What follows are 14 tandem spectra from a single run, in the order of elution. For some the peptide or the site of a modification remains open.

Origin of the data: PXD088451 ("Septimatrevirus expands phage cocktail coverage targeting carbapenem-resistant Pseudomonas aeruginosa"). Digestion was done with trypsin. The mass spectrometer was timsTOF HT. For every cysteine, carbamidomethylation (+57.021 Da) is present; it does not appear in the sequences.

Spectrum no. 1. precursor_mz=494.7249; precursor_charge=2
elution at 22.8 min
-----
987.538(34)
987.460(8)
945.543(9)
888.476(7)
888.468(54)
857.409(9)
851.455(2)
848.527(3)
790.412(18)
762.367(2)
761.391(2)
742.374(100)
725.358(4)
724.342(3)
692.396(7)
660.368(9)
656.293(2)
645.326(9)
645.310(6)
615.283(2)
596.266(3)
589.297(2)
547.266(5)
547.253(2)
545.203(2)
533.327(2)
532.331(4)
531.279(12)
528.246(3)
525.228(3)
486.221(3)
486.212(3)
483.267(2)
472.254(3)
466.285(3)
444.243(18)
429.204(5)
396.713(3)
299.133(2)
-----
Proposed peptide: MDPNSPEAK, probability 0.99
Elemental formula: C40H65N11O16S; Theoretical neutral mass: 987.4331 Da; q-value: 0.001
Identified fragments: [(444.243, "y(4)"), (531.279, "y(5)"), (645.326, "y(6)"), (742.374, "y(7)"), (857.409, "y(8)"), (429.204, "y(8)^2"), (545.203, "b(5)"), (486.212, "parent-17^2"), (299.133, "int PNS"), (525.228, "int PNSPE"), (596.266, "int PNSPEA")]

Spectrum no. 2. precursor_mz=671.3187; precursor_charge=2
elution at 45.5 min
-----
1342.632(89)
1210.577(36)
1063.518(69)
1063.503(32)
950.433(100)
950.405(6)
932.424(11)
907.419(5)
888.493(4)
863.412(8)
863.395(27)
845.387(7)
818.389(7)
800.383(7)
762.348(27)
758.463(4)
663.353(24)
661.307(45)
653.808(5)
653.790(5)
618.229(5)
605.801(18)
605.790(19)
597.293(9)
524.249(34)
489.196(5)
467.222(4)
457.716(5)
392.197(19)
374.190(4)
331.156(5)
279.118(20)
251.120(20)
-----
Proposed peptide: MFLSTTHGYER, probability 0.99
Elemental formula: C59H88N16O18S; Theoretical neutral mass: 1340.6183 Da; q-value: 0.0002
Identified fragments: [(467.222, "y(3)"), (524.249, "y(4)"), (661.307, "y(5)"), (331.156, "y(5)^2"), (762.348, "y(6)"), (863.395, "y(7)"), (950.433, "y(8)"), (1063.518, "y(9)"), (1210.577, "y(10)"), (605.801, "y(10)^2"), (279.118, "b(2)"), (392.197, "b(3)"), (818.389, "b(7)"), (845.387, "y(7)-18"), (932.424, "y(8)-18"), (597.293, "y(10)-17^2"), (374.190, "b(3)-18"), (800.383, "b(7)-18"), (251.120, "a(2)")]

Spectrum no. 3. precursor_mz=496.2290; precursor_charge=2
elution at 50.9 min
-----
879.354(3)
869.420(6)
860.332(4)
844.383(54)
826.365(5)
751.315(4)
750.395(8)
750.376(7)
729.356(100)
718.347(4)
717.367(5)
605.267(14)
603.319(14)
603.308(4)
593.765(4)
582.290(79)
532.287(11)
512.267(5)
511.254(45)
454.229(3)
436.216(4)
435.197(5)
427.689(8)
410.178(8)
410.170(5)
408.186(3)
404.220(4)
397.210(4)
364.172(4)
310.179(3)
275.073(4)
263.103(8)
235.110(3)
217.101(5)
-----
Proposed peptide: FDFAGGSYK, probability 0.99
Elemental formula: C47H62N10O14; Theoretical neutral mass: 990.4447 Da; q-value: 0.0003
Identified fragments: [(310.179, "y(2)"), (397.210, "y(3)"), (454.229, "y(4)"), (511.254, "y(5)"), (582.290, "y(6)"), (729.356, "y(7)"), (844.383, "y(8)"), (263.103, "b(2)"), (410.170, "b(3)"), (436.216, "y(4)-18"), (826.365, "y(8)-18"), (235.110, "a(2)")]

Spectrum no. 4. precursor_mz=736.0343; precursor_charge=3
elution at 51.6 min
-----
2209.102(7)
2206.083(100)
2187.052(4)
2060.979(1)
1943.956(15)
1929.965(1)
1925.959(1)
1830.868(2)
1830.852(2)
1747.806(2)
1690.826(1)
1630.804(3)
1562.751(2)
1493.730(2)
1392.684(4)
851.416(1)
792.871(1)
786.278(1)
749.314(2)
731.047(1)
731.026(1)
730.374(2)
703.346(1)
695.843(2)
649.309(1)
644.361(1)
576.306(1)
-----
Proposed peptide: VYLEAHTPLNDHGDPSVVDK, probability 0.90
Elemental formula: C97H148N26O33; Theoretical neutral mass: 2205.0702 Da; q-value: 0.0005
Identified fragments: [(644.361, "y(6)"), (1392.684, "y(13)"), (1493.730, "y(14)"), (1630.804, "y(15)"), (851.416, "y(16)^2"), (1830.868, "y(17)"), (1943.956, "y(18)"), (576.306, "b(5)"), (695.843, "b(12)^2"), (1925.959, "y(18)-18"), (2206.083, "parent")]

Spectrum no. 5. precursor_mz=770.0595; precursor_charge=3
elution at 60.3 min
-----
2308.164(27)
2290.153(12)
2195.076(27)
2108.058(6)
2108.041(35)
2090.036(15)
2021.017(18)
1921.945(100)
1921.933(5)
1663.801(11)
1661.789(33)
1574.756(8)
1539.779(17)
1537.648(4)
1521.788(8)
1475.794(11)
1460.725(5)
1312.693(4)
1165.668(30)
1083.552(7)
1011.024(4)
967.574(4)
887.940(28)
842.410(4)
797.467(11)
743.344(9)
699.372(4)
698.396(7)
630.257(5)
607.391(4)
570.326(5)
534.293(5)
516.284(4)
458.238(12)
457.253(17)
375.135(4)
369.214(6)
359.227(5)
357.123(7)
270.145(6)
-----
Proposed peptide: LSSVFLSNTNHEEDQPIHLK, probability 0.90
Elemental formula: C101H158N28O34; Theoretical neutral mass: 2307.1495 Da; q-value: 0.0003
Identified fragments: [(607.391, "y(5)"), (1460.725, "y(12)"), (1574.756, "y(13)"), (1661.789, "y(14)"), (887.940, "y(15)^2"), (1921.945, "y(16)"), (2021.017, "y(17)"), (2108.041, "y(18)"), (2195.076, "y(19)"), (534.293, "b(5)"), (2090.036, "y(18)-18"), (270.145, "b(3)-18"), (369.214, "b(4)-18"), (516.284, "b(5)-18"), (2308.164, "parent")]

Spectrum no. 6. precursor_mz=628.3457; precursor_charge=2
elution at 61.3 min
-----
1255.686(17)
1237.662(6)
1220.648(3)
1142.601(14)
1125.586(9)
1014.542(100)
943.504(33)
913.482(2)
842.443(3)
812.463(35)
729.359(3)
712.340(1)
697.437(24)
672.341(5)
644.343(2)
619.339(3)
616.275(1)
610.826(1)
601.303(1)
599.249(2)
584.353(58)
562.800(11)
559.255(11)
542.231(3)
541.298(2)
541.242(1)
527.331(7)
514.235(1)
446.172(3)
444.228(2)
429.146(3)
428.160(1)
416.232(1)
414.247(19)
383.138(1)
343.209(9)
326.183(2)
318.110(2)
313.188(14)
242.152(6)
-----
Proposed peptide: IQAMDIGIAPAR, probability 0.99
Elemental formula: C54H94N16O16S; Theoretical neutral mass: 1254.6754 Da; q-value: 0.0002; From protein: Internal (Core) protein (A0A6M4B765)
Identified fragments: [(343.209, "y(3)"), (414.247, "y(4)"), (527.331, "y(5)"), (584.353, "y(6)"), (697.437, "y(7)"), (812.463, "y(8)"), (943.504, "y(9)"), (1014.542, "y(10)"), (1142.601, "y(11)"), (242.152, "b(2)"), (313.188, "b(3)"), (444.228, "b(4)"), (559.255, "b(5)"), (672.341, "b(6)"), (729.359, "b(7)"), (842.443, "b(8)"), (913.482, "b(9)"), (326.183, "y(3)-17"), (562.800, "y(11)-18^2"), (541.242, "b(5)-18"), (542.231, "b(5)-17"), (712.340, "b(7)-17"), (416.232, "a(4)"), (644.343, "a(6)"), (619.339, "parent-18^2"), (1255.686, "parent"), (318.110, "int AMD"), (446.172, "int QAMD")]

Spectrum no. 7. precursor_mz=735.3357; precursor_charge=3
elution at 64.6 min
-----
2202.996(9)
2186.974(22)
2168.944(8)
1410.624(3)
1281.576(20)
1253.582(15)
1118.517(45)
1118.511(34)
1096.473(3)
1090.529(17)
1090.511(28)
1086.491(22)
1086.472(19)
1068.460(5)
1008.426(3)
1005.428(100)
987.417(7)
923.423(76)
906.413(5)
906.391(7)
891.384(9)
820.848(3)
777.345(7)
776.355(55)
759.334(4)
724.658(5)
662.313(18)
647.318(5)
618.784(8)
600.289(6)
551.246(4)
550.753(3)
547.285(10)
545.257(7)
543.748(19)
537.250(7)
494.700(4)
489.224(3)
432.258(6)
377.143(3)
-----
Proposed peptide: FDRDLDENIYFNDDGSIR, probability 0.99
Elemental formula: C95H138N26O35; Theoretical neutral mass: 2202.9818 Da; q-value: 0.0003
Identified fragments: [(432.258, "y(4)"), (547.285, "y(5)"), (662.313, "y(6)"), (776.355, "y(7)"), (923.423, "y(8)"), (1086.491, "y(9)"), (543.748, "y(9)^2"), (600.289, "y(10)^2"), (647.318, "b(5)"), (891.384, "b(7)"), (1005.428, "b(8)"), (1118.511, "b(9)"), (1281.576, "b(10)"), (759.334, "y(7)-17"), (906.391, "y(8)-17"), (987.417, "b(8)-18"), (494.700, "b(8)-17^2"), (550.753, "b(9)-18^2"), (551.246, "b(9)-17^2"), (1410.624, "b(11)-18"), (820.848, "b(13)-17^2"), (1090.511, "a(9)"), (1253.582, "a(10)")]

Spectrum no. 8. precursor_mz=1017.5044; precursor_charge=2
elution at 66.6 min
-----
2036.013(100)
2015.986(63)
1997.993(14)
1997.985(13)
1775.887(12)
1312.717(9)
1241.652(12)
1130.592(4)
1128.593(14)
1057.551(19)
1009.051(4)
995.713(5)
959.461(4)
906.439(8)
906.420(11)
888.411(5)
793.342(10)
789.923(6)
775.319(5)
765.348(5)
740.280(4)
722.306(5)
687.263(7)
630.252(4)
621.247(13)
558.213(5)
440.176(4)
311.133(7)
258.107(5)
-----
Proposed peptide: EQAEYTALATESTEHLLK, probability 0.90
Elemental formula: C88H140N22O33; Theoretical neutral mass: 2032.9953 Da; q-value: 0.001
Identified fragments: [(1057.551, "y(9)"), (1128.593, "y(10)"), (1241.652, "y(11)"), (1312.717, "y(12)"), (258.107, "b(2)"), (621.247, "b(5)"), (722.306, "b(6)"), (793.342, "b(7)"), (906.420, "b(8)"), (311.133, "b(3)-18"), (440.176, "b(4)-18"), (775.319, "b(7)-18"), (888.411, "b(8)-18"), (959.461, "b(9)-18")]

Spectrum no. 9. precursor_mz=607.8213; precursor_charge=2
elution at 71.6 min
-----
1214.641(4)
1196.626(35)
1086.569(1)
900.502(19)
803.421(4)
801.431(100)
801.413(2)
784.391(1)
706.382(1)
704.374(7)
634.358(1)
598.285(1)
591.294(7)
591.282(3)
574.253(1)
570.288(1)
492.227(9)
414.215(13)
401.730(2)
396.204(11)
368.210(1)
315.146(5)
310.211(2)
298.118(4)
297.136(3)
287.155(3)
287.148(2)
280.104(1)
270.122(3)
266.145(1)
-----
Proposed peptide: QWVPLVMEGR, probability 0.99
Elemental formula: C55H87N15O14S; Theoretical neutral mass: 1213.6278 Da; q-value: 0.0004
Identified fragments: [(492.227, "y(4)"), (591.294, "y(5)"), (704.374, "y(6)"), (801.431, "y(7)"), (900.502, "y(8)"), (315.146, "b(2)"), (414.215, "b(3)"), (297.136, "b(2)-18"), (298.118, "b(2)-17"), (396.204, "b(3)-18"), (287.148, "a(2)"), (1214.641, "parent"), (310.211, "int VPL")]

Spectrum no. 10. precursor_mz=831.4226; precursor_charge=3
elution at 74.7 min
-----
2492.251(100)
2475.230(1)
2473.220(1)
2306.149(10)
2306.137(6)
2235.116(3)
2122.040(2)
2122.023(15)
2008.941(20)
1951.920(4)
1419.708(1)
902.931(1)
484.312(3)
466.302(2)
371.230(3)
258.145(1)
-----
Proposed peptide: SVALIGFDYHGMKPTMAVQVGDR, probability 0.90
Elemental formula: C110H174N30O32S2; Theoretical neutral mass: 2491.2352 Da; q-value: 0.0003
Identified fragments: [(902.931, "y(16)^2"), (1951.920, "y(17)"), (2008.941, "y(18)"), (2122.023, "y(19)"), (2235.116, "y(20)"), (2306.137, "y(21)"), (258.145, "b(3)"), (371.230, "b(4)"), (484.312, "b(5)"), (1419.708, "b(13)"), (466.302, "b(5)-18"), (2492.251, "parent")]

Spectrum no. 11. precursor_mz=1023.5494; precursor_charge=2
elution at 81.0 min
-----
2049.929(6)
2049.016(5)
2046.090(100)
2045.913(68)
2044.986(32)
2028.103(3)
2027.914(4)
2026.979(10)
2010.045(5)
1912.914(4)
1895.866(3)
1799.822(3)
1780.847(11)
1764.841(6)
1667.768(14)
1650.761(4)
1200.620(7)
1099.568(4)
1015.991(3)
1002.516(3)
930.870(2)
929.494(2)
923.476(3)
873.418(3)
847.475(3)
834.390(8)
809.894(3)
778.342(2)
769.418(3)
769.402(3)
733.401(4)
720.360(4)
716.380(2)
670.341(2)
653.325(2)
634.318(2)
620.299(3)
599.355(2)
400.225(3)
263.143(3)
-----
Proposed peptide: IGFGSTAVITGDVTQVDLPR, probability 0.90
Elemental formula: C90H148N24O30; Theoretical neutral mass: 2045.0793 Da; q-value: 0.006
Identified fragments: [(599.355, "y(5)"), (1099.568, "y(10)"), (1200.620, "y(11)"), (634.318, "b(7)"), (733.401, "b(8)"), (929.494, "b(10)-18"), (2046.090, "parent")]

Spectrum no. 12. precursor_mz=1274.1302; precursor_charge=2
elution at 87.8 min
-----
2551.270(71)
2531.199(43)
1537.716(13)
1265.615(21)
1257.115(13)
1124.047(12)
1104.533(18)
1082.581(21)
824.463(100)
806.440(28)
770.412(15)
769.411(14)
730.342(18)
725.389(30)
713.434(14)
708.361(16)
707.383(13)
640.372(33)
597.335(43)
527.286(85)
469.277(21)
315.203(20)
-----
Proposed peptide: LNLQQQVWANYSEGFELPDPAK, probability 0.90
Elemental formula: C116H171N29O36; Theoretical neutral mass: 2546.2442 Da; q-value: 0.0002
Identified fragments: [(315.203, "y(3)"), (527.286, "y(5)"), (640.372, "y(6)"), (769.411, "y(7)"), (1537.716, "y(14)"), (469.277, "b(4)"), (597.335, "b(5)"), (725.389, "b(6)"), (824.463, "b(7)"), (707.383, "b(6)-18"), (708.361, "b(6)-17"), (1265.615, "parent-17^2")]

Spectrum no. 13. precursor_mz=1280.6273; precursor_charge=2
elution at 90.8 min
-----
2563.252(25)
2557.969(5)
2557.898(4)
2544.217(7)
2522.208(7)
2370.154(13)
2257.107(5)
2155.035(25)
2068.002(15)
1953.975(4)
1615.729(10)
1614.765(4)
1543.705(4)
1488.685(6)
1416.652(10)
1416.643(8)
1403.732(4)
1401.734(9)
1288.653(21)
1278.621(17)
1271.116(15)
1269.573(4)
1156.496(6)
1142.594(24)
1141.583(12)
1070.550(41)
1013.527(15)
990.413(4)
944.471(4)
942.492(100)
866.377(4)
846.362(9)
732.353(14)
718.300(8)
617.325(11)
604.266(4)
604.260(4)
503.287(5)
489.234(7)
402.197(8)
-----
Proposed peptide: STNVSNNFGSFLFAGATLDNDQIK, probability 0.90
Elemental formula: C112H170N30O39; Theoretical neutral mass: 2559.2241 Da; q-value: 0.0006; From protein: Tail sheath (A0AB39AIR5)
Identified fragments: [(503.287, "y(4)"), (617.325, "y(5)"), (732.353, "y(6)"), (402.197, "b(4)"), (489.234, "b(5)"), (1543.705, "b(15)"), (1614.765, "b(16)"), (846.362, "b(8)-18"), (990.413, "b(10)-18")]

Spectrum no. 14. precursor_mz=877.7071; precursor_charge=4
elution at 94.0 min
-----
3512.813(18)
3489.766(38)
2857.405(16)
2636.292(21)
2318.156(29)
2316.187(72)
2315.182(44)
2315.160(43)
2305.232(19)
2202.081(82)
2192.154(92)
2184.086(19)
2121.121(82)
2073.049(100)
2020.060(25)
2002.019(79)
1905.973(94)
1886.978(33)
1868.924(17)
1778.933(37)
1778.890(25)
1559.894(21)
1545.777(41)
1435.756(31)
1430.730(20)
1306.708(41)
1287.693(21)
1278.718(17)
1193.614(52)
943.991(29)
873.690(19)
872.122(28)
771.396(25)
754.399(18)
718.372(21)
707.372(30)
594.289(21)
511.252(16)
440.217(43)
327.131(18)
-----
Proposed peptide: GTELLHPSGSTILEADDILCVIGHEHDLPALGK, probability 0.60
Identified fragments: [(1545.777, "y(14)"), (1886.978, "y(17)"), (943.991, "y(17)^2"), (2002.019, "y(18)"), (2073.049, "y(19)"), (2202.081, "y(20)"), (2315.160, "y(21)"), (2857.405, "y(27)"), (1193.614, "b(12)"), (1306.708, "b(13)"), (1435.756, "b(14)"), (718.372, "b(14)^2"), (2184.086, "y(20)-18")]